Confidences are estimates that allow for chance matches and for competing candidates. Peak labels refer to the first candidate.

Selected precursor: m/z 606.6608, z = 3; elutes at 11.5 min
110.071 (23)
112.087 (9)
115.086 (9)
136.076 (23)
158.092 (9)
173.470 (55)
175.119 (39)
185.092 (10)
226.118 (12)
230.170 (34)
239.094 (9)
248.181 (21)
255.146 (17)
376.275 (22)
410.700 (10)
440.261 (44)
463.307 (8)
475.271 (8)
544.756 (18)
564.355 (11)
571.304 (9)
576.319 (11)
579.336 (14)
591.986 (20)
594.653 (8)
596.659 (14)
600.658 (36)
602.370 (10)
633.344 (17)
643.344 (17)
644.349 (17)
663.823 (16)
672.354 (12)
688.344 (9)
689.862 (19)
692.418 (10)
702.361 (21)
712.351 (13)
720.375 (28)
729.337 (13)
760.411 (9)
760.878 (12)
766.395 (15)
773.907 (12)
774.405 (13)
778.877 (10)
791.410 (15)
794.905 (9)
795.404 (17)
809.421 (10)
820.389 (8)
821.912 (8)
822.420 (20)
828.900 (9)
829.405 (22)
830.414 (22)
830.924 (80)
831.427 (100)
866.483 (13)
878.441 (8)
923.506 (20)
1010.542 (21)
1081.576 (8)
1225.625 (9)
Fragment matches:
- y1, 175.12
- y4, 440.26
- y14^2, 672.35
- y16^2, 766.40
- b3, 475.27
- b4, 576.32
- b5, 633.34
- b6, 720.38
- b7, 791.41
- b8, 878.44
- b13^2, 689.86
- b15^2, 773.91
- y1-NH3, 158.09
- y2-NH3, 255.15
- y5-NH3, 579.34
- y6-NH3, 692.42
- y8-NH3, 866.48
- y9-NH3, 923.51
- y10-NH3, 1010.54
- y11-NH3, 1081.58
- y13-NH3, 1225.63
- b6-H2O, 702.36
- precursor-H2O^3, 600.66
- R-NH3 immonium, 112.09
- whole tag, 230.17
- b15^2 iso1, 774.41
Hits:
1. [TMT6plex]-GSTTGSASGSSLRPAPR | 99%
Modifications: a TMT 6/10/11-plex tag on the N-terminus
Mass error: +0.6 ppm
Matched intensity: 39%
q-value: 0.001
Protein match: Regulator of phospholipase D SRF1 (CTHT_0039160, G0S3W9)
Position in protein: 23-39
Species: Chaetomium thermophilum
Observed mass: 1816.961 Da
Residues whose order the peaks leave open: S2-T3, G9-R13, P14-A15

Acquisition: Sample species: Thermochaetoides thermophila. Conditions of this sample: strain: CGMCC 3.17990; material: mycelium; medium: CCM medium; time: 3 days growth; temperature: 30, 50 and 55 °C mixed in one TMT set; fraction: 4. Protein digestion was performed with trypsin. The spectra come from Q Exactive Plus, and fragmentation was by HCD.